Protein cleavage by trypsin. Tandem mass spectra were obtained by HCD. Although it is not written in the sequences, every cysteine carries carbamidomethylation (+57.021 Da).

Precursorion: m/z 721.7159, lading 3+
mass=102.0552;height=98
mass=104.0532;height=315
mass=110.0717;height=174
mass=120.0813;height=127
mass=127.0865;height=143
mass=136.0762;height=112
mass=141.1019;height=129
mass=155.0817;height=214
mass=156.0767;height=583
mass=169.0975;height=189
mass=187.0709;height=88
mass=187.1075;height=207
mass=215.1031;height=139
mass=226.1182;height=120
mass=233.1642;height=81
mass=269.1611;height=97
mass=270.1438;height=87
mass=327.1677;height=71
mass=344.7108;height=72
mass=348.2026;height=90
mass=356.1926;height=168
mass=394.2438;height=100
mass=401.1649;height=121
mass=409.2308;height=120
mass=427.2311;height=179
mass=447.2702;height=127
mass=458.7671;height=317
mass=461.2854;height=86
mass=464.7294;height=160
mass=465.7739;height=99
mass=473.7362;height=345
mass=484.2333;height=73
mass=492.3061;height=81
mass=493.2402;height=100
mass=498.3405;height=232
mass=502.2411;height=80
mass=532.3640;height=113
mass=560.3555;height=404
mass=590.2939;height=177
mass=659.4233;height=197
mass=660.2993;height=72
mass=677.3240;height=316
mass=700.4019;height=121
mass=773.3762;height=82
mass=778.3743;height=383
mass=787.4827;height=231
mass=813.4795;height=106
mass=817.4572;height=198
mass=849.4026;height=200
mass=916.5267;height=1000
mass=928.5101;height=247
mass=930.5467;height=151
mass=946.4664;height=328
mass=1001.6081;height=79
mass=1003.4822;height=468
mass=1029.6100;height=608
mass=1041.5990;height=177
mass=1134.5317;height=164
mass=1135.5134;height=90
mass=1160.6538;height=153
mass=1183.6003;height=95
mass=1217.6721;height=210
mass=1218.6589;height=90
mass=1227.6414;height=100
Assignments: 156.0767: y(1), 269.1611: y(2), 356.1926: y(3), 427.2311: y(4), 590.2939: y(5), 677.3240: y(6), 778.3743: y(7), 849.4026: y(8), 946.4664: y(9), 473.7362: y(9)++, 1003.4822: y(10), 502.2411: y(10)++, 1134.5317: y(11), 447.2702: b(4), 560.3555: b(5), 659.4233: b(6), 787.4827: b(7), 394.2438: b(7)++, 916.5267: b(8), 458.7671: b(8)++, 1029.6100: b(9), 1160.6538: b(10), 1217.6721: b(11), 464.7294: y(9)-H2O++, 493.2402: y(10)-H2O++, 532.3640: a(5), 1001.6081: a(9), 127.0865: internal-GP-CO, 141.1019: internal-PA-CO, 155.0817: internal-GP, 169.0975: internal-PA, 226.1182: internal-GPA, 270.1438: internal-PAT, 327.1677: internal-GPAT, 348.2026: internal-PIH, 461.2854: internal-PIHI, 102.0552: imm. E, 104.0532: imm. M, 110.0717: imm. H, 136.0762: imm. Y
Top hit: VPIHIVQELMGPATSYASIH, 99%
PTMs: none | Calculated mass: 2162.1194 Da | Mass error: +3.0 ppm | Bond coverage: 16 of 19 | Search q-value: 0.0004